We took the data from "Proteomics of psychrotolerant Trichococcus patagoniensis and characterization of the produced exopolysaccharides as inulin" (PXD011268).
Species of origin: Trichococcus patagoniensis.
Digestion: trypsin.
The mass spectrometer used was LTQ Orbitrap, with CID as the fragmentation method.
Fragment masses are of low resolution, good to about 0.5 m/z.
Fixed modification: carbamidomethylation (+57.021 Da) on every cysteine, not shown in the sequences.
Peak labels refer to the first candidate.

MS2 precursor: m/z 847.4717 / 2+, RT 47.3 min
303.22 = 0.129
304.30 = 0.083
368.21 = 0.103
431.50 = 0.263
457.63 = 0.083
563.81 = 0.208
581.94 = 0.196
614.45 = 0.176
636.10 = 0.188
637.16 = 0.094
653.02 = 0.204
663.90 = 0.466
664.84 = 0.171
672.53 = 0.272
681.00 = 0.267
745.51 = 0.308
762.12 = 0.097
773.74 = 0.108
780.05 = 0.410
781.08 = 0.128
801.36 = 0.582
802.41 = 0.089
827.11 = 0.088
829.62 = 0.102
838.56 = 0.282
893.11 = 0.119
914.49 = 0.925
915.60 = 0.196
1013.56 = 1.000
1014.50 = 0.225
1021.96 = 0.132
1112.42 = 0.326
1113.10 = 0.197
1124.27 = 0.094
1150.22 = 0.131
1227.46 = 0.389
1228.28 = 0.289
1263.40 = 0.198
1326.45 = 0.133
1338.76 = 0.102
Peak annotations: y_6 (801.36); y_7 (914.49); y_7^2 (457.63); y_8 (1013.56); y_9 (1112.42); y_10 (1227.46); y_10^2 (614.45); y_11 (1326.45); y_11^2 (663.90); y_12^2 (745.51); y_13^2 (773.74); b_5 (581.94); b_6 (681.00); b_7 (780.05); b_8 (893.11); b_10 (1150.22); b_11 (1263.40); b_7-H2O (762.12); a_6 (653.02); precursor-H2O^2 (838.56); b_7 iso1 (781.08); y_6 iso1 (802.41); y_7 iso1 (915.60); y_8 iso1 (1014.50); y_10 iso1 (1228.28)
Peptide: FGYVDVVIEQLKQR (high)
Chemical formula: C78H124N20O22 | Calculated monoisotopic mass: 1692.9199 Da | Protein match: Aldehyde-alcohol dehydrogenase (C8U37_1337, A0A2T5I843) | Protein positions: 500-513 | Taxon: Trichococcus patagoniensis | Stretches of unproven order: E9-Q10, K12-R14